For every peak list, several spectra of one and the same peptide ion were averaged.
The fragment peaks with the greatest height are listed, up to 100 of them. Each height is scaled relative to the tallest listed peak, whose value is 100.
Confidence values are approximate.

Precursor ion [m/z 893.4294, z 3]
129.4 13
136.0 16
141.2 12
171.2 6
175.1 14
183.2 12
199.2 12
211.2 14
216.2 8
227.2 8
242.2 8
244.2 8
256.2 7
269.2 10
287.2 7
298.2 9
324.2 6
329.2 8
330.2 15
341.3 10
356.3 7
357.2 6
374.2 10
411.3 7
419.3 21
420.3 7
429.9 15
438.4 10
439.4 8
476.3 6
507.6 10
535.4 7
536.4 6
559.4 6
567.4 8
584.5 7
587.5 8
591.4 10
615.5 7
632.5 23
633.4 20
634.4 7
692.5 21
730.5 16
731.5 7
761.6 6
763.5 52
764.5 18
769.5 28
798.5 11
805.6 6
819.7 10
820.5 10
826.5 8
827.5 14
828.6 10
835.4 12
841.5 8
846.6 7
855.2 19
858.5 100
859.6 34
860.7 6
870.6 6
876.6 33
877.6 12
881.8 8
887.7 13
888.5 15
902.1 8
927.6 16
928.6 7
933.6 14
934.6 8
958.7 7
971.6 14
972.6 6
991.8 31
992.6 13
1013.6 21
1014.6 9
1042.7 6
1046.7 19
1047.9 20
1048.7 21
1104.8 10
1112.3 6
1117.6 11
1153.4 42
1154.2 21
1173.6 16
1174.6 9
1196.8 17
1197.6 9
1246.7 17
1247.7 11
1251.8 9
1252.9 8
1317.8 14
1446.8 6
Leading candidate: GTQSPIIKDEYC[Carbamidomethyl]LC[Carbamidomethyl]HLATGDMLR
Assignment confidence: 99%
Formula: C113H184N32O37S3
Monoisotopic mass: 2677.2662 Da
Share of listed intensity explained: 47%
Order not fixed by the main ion series: G1-Q3, D9-E10, C12-L13, G19-D20, M21-L22
Peak annotations: y1 (175.1), y3 (419.3), y5 (591.4), y6 (692.5), y7 (763.5), y8 (876.6), y9 (1013.6), y9 2+ (507.6), y10 (1173.6), y10 2+ (587.5), y12 (1446.8), y13 2+ (805.6), y15 2+ (927.6), y16 2+ (991.8), y18 2+ (1104.8), y19 2+ (1153.4), y20 2+ (1196.8), b3 (287.2), b4 (374.2), b6 (584.5), b10 2+ (535.4), b15 2+ (902.1), b16 2+ (958.7), y8-H2O (858.5), y21-H2O 2+ (1251.8), b2-H2O (141.2), b3-H2O (269.2), b4-H2O (356.3), parent-H2O 3+ (887.7), imm(Y) (136.0), y3 13C (420.3), y7 13C (764.5), y8-H2O 13C (859.6), y8 13C (877.6), y9 13C (1014.6), y10 13C (1174.6)

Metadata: Species of origin: Zea mays. Acquired with HCD fragmentation. Fragment tolerance: 0.5 m/z.